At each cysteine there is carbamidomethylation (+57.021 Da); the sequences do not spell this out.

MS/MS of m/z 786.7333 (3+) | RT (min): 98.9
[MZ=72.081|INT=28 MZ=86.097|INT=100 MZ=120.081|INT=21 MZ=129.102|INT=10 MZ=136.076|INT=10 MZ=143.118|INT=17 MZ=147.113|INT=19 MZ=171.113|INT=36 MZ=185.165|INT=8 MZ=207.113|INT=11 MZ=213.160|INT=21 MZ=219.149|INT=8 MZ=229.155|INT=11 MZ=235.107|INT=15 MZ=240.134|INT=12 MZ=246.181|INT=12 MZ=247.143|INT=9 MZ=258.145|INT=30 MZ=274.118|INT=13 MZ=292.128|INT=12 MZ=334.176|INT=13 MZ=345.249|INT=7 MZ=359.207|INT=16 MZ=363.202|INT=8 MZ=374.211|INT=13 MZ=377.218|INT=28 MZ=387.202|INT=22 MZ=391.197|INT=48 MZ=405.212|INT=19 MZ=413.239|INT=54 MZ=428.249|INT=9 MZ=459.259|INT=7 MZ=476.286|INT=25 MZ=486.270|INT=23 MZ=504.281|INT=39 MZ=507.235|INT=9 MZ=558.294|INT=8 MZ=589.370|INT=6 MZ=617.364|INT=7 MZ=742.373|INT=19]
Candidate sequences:
  IGSFVLEEPMCLGHESAGVVVK [good]
Modifications: only the fixed ones
Chemical formula: C104H168N26O32S2
Theoretical neutral mass: 2357.1759 Da
Backbone bonds with an ion: 9 of 21
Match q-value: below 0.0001
Species: Cryptococcus neoformans
Neutral mass: 2357.178 Da
Fragment matches: y1 (147.113) | y2 (246.181) | y3 (345.249) | y14(2+) (742.373) | b2 (171.113) | b3 (258.145) | b4 (405.212) | b5 (504.281) | b6 (617.364) | y1-H2O (129.102) | y2-NH3 (229.155) | b3-H2O (240.134) | b4-H2O (387.202) | b5-H2O (486.270) | a2 (143.118) | a4 (377.218) | a5 (476.286) | a6 (589.370) | VL-CO internal (185.165) | SF-CO internal (207.113) | VL internal (213.160) | FV-CO internal (219.149) | SF internal (235.107) | FV internal (247.143) | GSF-H2O internal (274.118) | GSF internal (292.128) | SFV internal (334.176) | GSFV internal (391.197) | imm(V) (72.081) | imm(L/I) (86.097) | imm(F) (120.081)

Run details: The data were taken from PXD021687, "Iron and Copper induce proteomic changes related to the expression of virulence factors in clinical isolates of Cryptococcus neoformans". The sample material stems from Cryptococcus neoformans VNI. Conditions of this sample: strain: clinical isolate 2807 (VNI); material: cytoplasmic protein extract of yeast cells; medium: minimal medium. Enzymatic digestion was performed using trypsin. The instrument used was Q Exactive HF.